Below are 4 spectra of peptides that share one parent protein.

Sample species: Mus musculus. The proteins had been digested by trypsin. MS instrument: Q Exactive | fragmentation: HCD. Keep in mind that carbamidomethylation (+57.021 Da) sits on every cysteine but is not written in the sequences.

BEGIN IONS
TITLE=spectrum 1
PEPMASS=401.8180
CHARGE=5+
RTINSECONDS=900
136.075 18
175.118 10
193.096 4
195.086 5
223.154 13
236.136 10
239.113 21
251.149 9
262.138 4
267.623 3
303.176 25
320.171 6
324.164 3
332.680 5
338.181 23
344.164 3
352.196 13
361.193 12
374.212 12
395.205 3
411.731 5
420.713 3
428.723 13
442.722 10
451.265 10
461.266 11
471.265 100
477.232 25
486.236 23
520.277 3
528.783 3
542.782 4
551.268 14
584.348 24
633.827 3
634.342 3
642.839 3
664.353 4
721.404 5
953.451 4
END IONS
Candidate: KGNNHLGYSLVTHIPAGAR
Match probability: 99%
Fragment assignments: 136.075 [Y immonium] | 175.118 [y1+] | 223.154 [internal HL-CO] | 236.136 [y5++] | 239.113 [internal TH] | 251.149 [internal HL] | 267.623 [b5-NH3++] | 303.176 [y3+] | 320.171 [internal VTH-H2O] | 324.164 [b6-NH3++] | 332.680 [b6++] | 338.181 [internal VTH] | 352.196 [internal THI] | 361.193 [b7++] | 374.212 [y4+] | 395.205 [b11+++] | 411.731 [y8++] | 442.722 [b8++] | 451.265 [internal LVTH] | 461.266 [y9++] | 471.265 [y5+] | 477.232 [b9-H2O++] | 486.236 [b9++] | 542.782 [b10++] | 551.268 [b5+] | 584.348 [y6+] | 633.827 [b12-H2O++] | 634.342 [y12-NH3++] | 642.839 [b12++] | 664.353 [b6+] | 721.404 [y7+] | 953.451 [b9-H2O+]

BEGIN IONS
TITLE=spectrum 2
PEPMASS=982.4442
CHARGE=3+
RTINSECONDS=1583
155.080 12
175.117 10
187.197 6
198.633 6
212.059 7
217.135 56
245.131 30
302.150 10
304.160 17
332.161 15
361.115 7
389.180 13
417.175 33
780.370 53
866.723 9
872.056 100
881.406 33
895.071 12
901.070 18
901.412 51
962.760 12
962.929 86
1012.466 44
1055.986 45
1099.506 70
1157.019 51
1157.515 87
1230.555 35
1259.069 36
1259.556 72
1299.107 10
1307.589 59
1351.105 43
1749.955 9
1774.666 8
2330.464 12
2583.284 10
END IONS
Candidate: MLSPGFDSSVYSDLCEATEAVRPEER
Match probability: 99%
Fragment assignments: 155.080 [internal PG] | 175.117 [y1+] | 217.135 [a2+] | 245.131 [b2+] | 302.150 [internal PGF] | 304.160 [y2+] | 332.161 [b3+] | 361.115 [internal CEA] | 389.180 [internal SPGF] | 417.175 [internal PGFD] | 780.370 [y13++] | 872.056 [y23+++] | 881.406 [y15++] | 901.070 [y24+++] | 901.412 [y24+++ 13C] | 962.929 [y16++] | 1012.466 [y17++] | 1055.986 [y18++] | 1099.506 [y19++] | 1157.019 [y20++] | 1157.515 [y20++ 13C] | 1230.555 [y21++] | 1259.069 [y22++] | 1307.589 [y23++] | 1351.105 [y24++]

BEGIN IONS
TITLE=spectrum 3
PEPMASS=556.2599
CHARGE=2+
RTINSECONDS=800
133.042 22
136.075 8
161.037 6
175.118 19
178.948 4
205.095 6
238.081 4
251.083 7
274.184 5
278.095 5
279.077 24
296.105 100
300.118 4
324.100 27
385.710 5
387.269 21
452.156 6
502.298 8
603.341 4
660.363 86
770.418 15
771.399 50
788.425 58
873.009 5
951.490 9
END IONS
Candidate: CYQGTDIVR
Match probability: 99%
Fragment assignments: 133.042 [a1+] | 136.075 [Y immonium] | 175.118 [y1+] | 274.184 [y2+] | 296.105 [a2+] | 324.100 [b2+] | 385.710 [y7-H2O++] | 387.269 [y3+] | 452.156 [b3+] | 502.298 [y4+] | 603.341 [y5+] | 660.363 [y6+] | 770.418 [y7-H2O+] | 771.399 [y7-NH3+] | 788.425 [y7+] | 951.490 [y8+]

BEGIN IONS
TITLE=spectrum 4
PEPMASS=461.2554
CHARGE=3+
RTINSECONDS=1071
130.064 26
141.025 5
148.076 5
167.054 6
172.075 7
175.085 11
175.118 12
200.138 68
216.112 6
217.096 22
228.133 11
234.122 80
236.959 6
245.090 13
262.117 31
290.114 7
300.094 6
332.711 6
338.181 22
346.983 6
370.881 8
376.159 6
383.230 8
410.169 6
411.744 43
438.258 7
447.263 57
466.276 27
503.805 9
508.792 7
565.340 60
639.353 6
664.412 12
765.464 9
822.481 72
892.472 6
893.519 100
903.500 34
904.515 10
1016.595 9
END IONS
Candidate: NFNIAGTVVKYR
Match probability: 99%
Fragment assignments: 175.118 [y1+] | 200.138 [internal NI-CO] | 228.133 [internal NI] | 234.122 [a2+] | 245.090 [b2-NH3+] | 262.117 [b2+] | 332.711 [y5++] | 338.181 [y2+] | 376.159 [b3+] | 383.230 [y6++] | 411.744 [y7++] | 438.258 [y8-H2O++] | 447.263 [y8++] | 466.276 [y3+] | 503.805 [y9++] | 565.340 [y4+] | 664.412 [y5+] | 765.464 [y6+] | 822.481 [y7+] | 893.519 [y8+]

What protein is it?
ADAMTS-like protein 2 (Adamtsl2, Q7TSK7).

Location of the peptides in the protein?
KGNNHLGYSLVTHIPAGAR (222-240), NFNIAGTVVKYR (276-287), MLSPGFDSSVYSDLCEATEAVRPEER (658-683), CYQGTDIVR (886-894).

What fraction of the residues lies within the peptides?
covered=66; length=957 residues; coverage=7%